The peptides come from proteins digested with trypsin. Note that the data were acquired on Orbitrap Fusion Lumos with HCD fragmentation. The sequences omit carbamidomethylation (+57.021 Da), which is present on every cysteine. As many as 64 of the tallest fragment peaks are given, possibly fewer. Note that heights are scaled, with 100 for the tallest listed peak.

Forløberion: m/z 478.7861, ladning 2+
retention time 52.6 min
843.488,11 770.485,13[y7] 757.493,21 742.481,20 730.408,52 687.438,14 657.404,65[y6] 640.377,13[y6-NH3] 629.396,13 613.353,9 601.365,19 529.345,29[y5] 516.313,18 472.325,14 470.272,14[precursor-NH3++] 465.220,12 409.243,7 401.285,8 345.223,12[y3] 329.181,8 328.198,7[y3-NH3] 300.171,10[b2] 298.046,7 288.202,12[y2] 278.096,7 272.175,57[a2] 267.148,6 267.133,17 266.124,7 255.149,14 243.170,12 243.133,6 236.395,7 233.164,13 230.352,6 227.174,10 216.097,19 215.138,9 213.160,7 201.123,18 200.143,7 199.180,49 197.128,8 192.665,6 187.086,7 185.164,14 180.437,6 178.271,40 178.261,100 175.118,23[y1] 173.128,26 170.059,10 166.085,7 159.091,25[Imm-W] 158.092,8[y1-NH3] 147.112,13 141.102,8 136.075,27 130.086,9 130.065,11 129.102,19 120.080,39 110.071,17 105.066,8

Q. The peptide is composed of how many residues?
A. 8 residues in total.

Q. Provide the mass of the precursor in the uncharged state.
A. 955.558 Da, calculated as (m/z − 1.00728) × 2.

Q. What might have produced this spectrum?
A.
  WIQAIGLR (firm)

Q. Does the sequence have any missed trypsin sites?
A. Missed cleavages: none.

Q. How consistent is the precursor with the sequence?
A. The theoretical m/z is 478.7874, which gives an error of -2.8 ppm.